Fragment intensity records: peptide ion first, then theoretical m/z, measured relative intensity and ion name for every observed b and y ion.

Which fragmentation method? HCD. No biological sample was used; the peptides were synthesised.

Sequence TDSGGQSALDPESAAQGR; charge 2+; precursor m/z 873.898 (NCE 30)
175.119 10 y1
217.082 7 b2
232.140 9 y2
360.199 9 y3
546.215 10 b6
589.305 9 y6
704.285 9 b8
815.401 100 y8
930.428 31 y9
1043.512 28 y10
1114.549 19 y11
1201.581 22 y12

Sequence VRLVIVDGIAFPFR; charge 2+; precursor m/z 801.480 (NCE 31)
175.119 19 y1
256.177 12 b2
369.261 2 b3
419.240 8 y3
468.329 3 b4
566.309 3 y4
637.346 4 y5
680.482 3 b6
750.430 3 y6
795.509 96 b7
807.451 100 y7
922.478 16 y8
965.614 10 b9
1021.547 18 y9
1036.651 9 b10
1134.631 15 y10
1183.720 20 b11
1233.699 12 y11
1346.783 24 y12

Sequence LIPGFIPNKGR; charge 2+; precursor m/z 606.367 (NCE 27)
175.119 1 y1
227.175 3 b2
232.140 1 y2
286.169 1 y5^2
324.228 1 b3
342.711 1 y6^2
360.235 1 y3
381.250 1 b4
416.245 1 y7^2
444.756 1 y8^2
474.278 1 y4
493.283 100 y9^2
528.318 1 b5
549.825 1 y10^2
571.331 8 y5
641.402 1 b6
684.415 1 y6
831.484 1 y7
888.505 1 y8
985.558 9 y9